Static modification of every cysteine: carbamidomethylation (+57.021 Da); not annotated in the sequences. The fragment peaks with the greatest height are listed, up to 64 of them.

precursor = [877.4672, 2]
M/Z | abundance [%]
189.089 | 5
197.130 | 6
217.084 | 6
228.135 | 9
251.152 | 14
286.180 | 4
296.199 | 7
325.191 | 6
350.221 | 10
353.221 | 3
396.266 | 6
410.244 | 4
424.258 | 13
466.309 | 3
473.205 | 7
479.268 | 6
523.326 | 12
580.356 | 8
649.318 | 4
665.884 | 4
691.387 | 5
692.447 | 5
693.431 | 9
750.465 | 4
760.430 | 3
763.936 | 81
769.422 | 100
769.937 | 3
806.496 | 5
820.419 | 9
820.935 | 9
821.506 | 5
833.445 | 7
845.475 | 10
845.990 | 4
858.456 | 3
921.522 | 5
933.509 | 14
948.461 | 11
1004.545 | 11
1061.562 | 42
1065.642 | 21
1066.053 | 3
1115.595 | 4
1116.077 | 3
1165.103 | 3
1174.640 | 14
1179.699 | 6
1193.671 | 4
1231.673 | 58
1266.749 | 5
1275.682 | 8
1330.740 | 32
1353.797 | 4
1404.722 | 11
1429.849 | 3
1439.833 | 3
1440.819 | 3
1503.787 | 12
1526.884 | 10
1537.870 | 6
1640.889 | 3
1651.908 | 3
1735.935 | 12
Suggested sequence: unassigned

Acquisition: The material is from Diplonema papillatum. The study examines the composition of the mitochondrial pyruvate dehydrogenase complex in the marine diplonemid Paradiplonema papillatum, where the usual E1 subunit is replaced by a prokaryote-derived aceE protein. Whole cells, cytosol and purified mitochondria were each analysed label-free in four biological replicates with two technical replicates, to assess protein abundance and mitochondrial enrichment. Experimental condition: strain: ATCC 50162; material: cells; medium: ocean salt medium with 1% horse serum and 0.04% yeast extract; time: late exponential phase. Digestion protease: trypsin. The instrument used was LTQ Orbitrap Elite. Fragment peaks have been charge-reduced to 1+ wherever their charge could be determined.